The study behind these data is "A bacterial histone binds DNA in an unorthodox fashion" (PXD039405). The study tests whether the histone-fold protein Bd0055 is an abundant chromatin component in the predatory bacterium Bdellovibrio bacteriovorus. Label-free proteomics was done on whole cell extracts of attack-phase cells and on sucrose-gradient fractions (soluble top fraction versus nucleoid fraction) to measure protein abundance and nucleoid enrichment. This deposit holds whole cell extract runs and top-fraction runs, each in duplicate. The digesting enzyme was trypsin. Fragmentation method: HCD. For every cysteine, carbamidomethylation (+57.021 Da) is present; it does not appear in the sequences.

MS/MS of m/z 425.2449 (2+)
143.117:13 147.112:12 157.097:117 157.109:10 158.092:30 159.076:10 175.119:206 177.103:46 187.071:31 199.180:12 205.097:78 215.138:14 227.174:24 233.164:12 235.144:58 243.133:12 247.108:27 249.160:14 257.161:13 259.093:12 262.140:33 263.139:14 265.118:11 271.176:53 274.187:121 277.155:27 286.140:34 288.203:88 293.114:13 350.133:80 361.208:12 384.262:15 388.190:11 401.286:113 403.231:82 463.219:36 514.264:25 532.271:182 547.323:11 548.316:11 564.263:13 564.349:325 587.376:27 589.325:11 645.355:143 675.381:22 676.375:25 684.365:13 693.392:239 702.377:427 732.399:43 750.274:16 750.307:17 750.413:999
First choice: VGEYLLR (secure, 99%)
PTMs: none; Molecular formula: C39H64N10O11; Bond coverage: 6 of 6; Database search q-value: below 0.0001; Taxon: Bdellovibrio bacteriovorus
Ion assignments: 157.10 [b2+], 157.11 [y1-H2O+], 158.09 [y1-NH3+], 159.08 [internal-GE-CO], 175.12 [y1+], 187.07 [internal-GE], 199.18 [internal-LL-CO], 227.17 [internal-LL], 249.16 [internal-YL-CO], 265.12 [internal-EY-CO], 271.18 [y2-NH3+], 277.16 [internal-YL], 286.14 [b3+], 288.20 [y2+], 293.11 [internal-EY], 350.13 [internal-GEY], 384.26 [y3-NH3+], 401.29 [y3+], 463.22 [internal-GEYL], 547.32 [y4-NH3+], 564.35 [y4+], 693.39 [y5+], 732.40 [y6-H2O+], 750.41 [y6+]
Likely co-fragmented peptide: FGLEEVR, 2+, precursor 425.23. Ions: 205.10 [b2+], 274.19 [y2+], 403.23 [y3+], 532.27 [y4+], 645.36 [y5+], 702.38 [y6+]